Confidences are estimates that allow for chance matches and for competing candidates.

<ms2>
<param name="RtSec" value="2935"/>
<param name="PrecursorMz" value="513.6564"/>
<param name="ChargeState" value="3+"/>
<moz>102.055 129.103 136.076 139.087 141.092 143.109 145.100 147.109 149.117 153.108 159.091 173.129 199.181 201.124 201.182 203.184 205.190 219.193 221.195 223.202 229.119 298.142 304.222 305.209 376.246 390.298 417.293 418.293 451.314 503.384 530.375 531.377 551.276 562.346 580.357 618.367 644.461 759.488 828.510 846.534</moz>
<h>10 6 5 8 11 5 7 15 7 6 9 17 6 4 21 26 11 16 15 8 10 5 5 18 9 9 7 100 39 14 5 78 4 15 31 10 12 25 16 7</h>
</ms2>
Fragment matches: y1 +K(+304.21) = 451.314, y2 +E = 580.357, b1 +(+304.21)-L = 418.293, b2 +L = 531.377, b3 +I = 644.461, b4 +D = 759.488, y2-H2O = 562.346, b5-H2O = 828.510, a1 = 390.298, a2 = 503.384, internal-SL-CO = 173.129, internal-SL = 201.124, internal-ID = 229.119, Imm-E = 102.055, tag ion = 305.209
Peptide call: (+304.21)-LLIDSLEK(+304.21), confident
Calculated mass: 1537.9541 Da
Error: -4.3 ppm
Share of listed intensity explained: 63%
Residues the ladder does not order: S5-L6

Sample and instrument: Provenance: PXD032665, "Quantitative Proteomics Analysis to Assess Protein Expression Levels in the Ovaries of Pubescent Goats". This one is from Capra hircus. Recorded for this sample: strain: Anhui white goat; material: ovary; itraq mix: prepubertal and pubertal ovaries. Digestion protease: trypsin. Which instrument? Q Exactive HF.